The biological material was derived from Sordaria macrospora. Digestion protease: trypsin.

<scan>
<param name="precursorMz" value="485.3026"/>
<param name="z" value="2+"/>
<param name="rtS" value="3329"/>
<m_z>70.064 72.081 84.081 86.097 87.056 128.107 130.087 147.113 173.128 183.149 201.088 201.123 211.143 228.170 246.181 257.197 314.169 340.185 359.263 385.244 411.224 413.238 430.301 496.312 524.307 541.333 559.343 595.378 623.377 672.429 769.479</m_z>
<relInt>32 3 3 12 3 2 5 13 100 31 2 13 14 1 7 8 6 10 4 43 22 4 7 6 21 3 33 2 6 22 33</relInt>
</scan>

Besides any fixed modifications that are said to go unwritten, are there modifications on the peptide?
No, nothing to report.

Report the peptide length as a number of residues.
9 residues in total.

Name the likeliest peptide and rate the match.
SIPIEALVK (prob. 99%)

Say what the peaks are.
y1 at 147.113 | y2 at 246.181 | y3 at 359.263 | y4 at 430.301 | y5 at 559.343 | y6 at 672.429 | y7 at 769.479 | y7 2+ at 385.244 | b2 at 201.123 | y1-NH3 at 130.087 | y2-H2O at 228.170 | y5-H2O at 541.333 | a2 at 173.128 | IP-CO internal at 183.149 | EA internal at 201.088 | IP internal at 211.143 | IEA internal at 314.169 | PIE internal at 340.185 | PIEA internal at 411.224 | EALV internal at 413.238 | PIEAL internal at 524.307 | PIEALV internal at 623.377 | imm. P at 70.064 | imm. V at 72.081 | imm. K-NH3 at 84.081 | imm. L/I at 86.097